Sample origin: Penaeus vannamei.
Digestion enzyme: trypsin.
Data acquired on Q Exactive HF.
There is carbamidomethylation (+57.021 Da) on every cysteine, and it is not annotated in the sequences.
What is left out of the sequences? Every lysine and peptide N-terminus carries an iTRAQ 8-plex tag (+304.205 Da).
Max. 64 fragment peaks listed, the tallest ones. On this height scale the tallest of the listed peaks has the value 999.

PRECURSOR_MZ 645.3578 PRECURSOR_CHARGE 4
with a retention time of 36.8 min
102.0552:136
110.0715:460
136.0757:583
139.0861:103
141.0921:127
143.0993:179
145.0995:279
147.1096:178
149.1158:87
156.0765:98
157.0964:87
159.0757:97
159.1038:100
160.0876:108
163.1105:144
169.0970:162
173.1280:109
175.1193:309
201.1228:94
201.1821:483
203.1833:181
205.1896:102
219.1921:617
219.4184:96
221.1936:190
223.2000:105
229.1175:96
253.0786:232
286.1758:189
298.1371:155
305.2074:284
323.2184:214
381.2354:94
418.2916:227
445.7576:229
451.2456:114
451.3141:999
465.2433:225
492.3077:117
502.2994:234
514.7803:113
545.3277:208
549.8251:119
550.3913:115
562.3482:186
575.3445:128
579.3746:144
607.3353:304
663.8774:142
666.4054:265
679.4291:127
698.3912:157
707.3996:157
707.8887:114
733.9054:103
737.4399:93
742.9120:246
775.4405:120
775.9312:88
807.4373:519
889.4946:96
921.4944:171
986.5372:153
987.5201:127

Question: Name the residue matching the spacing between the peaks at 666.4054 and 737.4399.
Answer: The gap comes to 71.0345. The residue that fits is alanine (A), residue mass 71.0371.

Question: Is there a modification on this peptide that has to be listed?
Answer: Yes, modified as follows: oxidation on M1.

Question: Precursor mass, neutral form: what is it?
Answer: The expression (m/z − 1.00728) × 4 evaluates to 2577.402 Da.

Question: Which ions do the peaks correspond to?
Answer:
m/z 451.3141: y1
m/z 807.4373: b9 2+
m/z 607.3353: b5 2+
m/z 666.4054: y3
m/z 742.9120: b8 2+
m/z 562.3482: y2-NH3
m/z 921.4944: b11 2+
m/z 707.3996: b7 2+
m/z 698.3912: b7-H2O 2+
m/z 579.3746: y2
m/z 663.8774: b6 2+
m/z 102.0552: imm(E)
m/z 549.8251: b4 2+
m/z 492.3077: b3 2+
m/z 733.9054: b8-H2O 2+
m/z 737.4399: y4

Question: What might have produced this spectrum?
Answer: M(ox)KVDDLSAELDASQK 0.99